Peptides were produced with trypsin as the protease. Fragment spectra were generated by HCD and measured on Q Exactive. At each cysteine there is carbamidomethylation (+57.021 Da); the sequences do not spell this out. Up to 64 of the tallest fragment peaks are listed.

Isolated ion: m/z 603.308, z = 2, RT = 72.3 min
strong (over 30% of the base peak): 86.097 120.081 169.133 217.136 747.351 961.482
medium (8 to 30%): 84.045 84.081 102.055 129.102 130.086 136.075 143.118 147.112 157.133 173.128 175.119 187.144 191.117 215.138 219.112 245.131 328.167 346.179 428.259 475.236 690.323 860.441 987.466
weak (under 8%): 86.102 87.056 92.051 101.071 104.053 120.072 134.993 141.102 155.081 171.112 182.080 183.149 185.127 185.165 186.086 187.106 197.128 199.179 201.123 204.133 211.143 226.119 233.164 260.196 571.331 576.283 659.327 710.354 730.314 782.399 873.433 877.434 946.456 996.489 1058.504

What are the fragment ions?
y1	175.12
y4	475.24
y5	576.28
y6	690.32
y7	747.35
y8	860.44
y9	961.48
b2	245.13
b3	346.18
b3-H2O	328.17
a2	217.14
Imm-L/I	86.10
Imm-N	87.06
Imm-M	104.05

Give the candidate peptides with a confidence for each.
LMTIGNTGGWR, almost certain

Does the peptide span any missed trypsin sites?
Zero missed sites.

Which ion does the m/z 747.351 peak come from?
m/z 747.351 corresponds to y7, i.e. the last 7 residues (GNTGGWR), charge 1+.

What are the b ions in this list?
b2 and b3.